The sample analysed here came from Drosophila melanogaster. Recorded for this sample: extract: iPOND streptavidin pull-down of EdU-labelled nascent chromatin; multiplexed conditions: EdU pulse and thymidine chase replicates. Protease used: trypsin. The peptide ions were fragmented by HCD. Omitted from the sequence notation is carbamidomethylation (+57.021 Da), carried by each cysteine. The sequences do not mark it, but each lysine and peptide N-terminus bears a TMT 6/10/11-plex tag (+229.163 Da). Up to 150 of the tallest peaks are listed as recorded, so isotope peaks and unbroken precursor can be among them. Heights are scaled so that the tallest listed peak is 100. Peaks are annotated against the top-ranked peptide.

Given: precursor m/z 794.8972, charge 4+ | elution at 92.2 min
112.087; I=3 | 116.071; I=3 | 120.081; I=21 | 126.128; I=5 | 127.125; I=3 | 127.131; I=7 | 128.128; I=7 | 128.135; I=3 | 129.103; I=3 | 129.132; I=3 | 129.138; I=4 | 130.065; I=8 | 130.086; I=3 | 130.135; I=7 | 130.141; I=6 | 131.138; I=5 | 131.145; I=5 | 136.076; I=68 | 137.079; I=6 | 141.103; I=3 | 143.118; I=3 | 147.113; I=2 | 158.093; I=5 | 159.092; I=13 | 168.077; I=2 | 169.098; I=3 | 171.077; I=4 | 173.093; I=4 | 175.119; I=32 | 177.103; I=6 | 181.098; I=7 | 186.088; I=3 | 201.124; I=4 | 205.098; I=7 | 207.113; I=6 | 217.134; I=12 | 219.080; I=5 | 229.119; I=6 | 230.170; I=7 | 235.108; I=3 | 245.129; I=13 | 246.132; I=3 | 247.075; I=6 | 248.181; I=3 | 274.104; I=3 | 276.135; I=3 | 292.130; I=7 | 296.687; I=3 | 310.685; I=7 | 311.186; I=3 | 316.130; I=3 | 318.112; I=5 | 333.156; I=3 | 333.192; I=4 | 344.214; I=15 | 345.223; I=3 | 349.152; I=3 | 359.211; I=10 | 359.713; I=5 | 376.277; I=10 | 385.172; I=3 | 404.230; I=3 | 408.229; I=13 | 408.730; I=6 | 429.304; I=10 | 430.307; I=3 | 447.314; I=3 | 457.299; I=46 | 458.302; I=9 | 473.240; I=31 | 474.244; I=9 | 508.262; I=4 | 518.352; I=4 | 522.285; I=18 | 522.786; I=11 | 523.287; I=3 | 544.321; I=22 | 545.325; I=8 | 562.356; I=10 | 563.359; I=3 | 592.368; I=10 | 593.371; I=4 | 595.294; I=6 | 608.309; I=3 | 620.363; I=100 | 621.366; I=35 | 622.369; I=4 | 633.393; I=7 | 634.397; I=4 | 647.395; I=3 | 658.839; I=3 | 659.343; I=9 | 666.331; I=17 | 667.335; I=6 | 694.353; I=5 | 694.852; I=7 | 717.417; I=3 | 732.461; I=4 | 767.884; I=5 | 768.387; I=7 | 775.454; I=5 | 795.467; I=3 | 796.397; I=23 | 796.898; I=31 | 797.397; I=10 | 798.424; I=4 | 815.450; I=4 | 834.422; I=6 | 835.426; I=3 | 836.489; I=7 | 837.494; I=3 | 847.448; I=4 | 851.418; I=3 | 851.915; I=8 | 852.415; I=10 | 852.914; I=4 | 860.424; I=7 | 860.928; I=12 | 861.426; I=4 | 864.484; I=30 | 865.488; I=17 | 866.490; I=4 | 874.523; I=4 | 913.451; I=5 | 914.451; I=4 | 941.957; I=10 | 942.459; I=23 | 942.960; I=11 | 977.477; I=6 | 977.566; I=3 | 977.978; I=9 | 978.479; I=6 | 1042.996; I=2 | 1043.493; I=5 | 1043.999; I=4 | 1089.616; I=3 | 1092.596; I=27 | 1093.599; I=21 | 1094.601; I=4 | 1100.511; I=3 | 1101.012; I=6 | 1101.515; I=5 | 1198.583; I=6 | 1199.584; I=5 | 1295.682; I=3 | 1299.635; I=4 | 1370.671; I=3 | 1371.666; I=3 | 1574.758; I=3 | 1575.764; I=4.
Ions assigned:
175.119 → y1
345.223 → y3
544.321 → y5
659.343 → y6
815.450 → y7
408.229 → y7++
522.285 → y9++
608.309 → y11++
658.839 → y12++
694.353 → y13++
767.884 → y14++
860.424 → y16++
941.957 → y17++
977.477 → y18++
1042.996 → y19++
1100.511 → y20++
344.214 → b1
457.299 → b2
620.363 → b3
717.417 → b4
864.484 → b5
977.566 → b6
1092.596 → b7
158.093 → y1-NH3
798.424 → y7-NH3
913.451 → y8-NH3
1198.583 → y11-NH3
1299.635 → y12-NH3
1370.671 → y13-NH3
1574.758 → y15-NH3
851.418 → y16-H2O++
851.915 → y16-NH3++
429.304 → a2
592.368 → a3
836.489 → a5
173.093 → int. AT
177.103 → int. GF-CO
186.088 → int. QG
201.124 → int. ID-CO
205.098 → int. GF
207.113 → int. AY-CO
217.134 → int. PF-CO
219.080 → int. DM-CO
229.119 → int. ID
235.108 → int. AY
245.129 → int. PF
247.075 → int. DM
274.104 → int. TGD
276.135 → int. GFA
292.130 → int. YQ
318.112 → int. DMA
333.156 → int. QGF
349.152 → int. YQG
473.240 → int. PFID
112.087 → Imm-R-NH3
120.081 → Imm-F
136.076 → Imm-Y
230.170 → tag ion
126.128 → reporter
127.125 → reporter
127.131 → reporter
128.128 → reporter
128.135 → reporter
129.132 → reporter
129.138 → reporter
130.135 → reporter
130.141 → reporter
131.138 → reporter
131.145 → reporter
137.079 → Imm-Y iso1
246.132 → int. PF iso1
408.730 → y7++ iso1
430.307 → a2 iso1
458.302 → b2 iso1
474.244 → int. PFID iso1
522.786 → y9++ iso1
523.287 → y9++ iso2
545.325 → y5 iso1
593.371 → a3 iso1
621.366 → b3 iso1
622.369 → b3 iso2
694.852 → y13++ iso1
768.387 → y14++ iso1
837.494 → a5 iso1
852.415 → y16-NH3++ iso1
852.914 → y16-NH3++ iso2
860.928 → y16++ iso1
861.426 → y16++ iso2
865.488 → b5 iso1
866.490 → b5 iso2
914.451 → y8-NH3 iso1
942.459 → y17++ iso1
942.960 → y17++ iso2
977.978 → y18++ iso1
978.479 → y18++ iso2
1043.493 → y19++ iso1
1043.999 → y19++ iso2
1093.599 → b7 iso1
1094.601 → b7 iso2
1101.012 → y20++ iso1
1101.515 → y20++ iso2
1199.584 → y11-NH3 iso1
1371.666 → y13-NH3 iso1
1575.764 → y15-NH3 iso1
Candidate sequences: {"NLYPFIDMAYQGFATGDIDRDAQAVR": 0.99}
Modifications: only the fixed ones
Molecular formula: C139[13C]4H215N36[15N]O43S
Calculated monoisotopic mass: 3175.5600 Da
Mass error: -0.1 ppm
Share of listed intensity explained: 79%
Cleavages seen: 20 of 25
Order taken from the database: Q11-G12, G16-D17, I18-D19, A22-Q23, A24-V25